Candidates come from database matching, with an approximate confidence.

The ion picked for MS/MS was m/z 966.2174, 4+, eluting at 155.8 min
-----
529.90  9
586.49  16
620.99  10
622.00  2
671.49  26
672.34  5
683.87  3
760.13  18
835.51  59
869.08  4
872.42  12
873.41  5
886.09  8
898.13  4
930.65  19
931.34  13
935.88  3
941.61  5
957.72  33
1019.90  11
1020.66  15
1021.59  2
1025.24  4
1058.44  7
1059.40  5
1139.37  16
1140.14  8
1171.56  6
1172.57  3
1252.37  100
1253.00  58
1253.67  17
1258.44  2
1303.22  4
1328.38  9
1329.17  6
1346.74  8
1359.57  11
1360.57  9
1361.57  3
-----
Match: not identified
Neutral mass: 3860.840 Da

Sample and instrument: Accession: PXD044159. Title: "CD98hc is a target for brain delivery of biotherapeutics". The sample derives from Homo sapiens. Cleaved with trypsin. The fragmentation method was CID, and the measurements were made on Orbitrap Fusion. Fragments were measured at unit resolution, so match them within 0.5 m/z.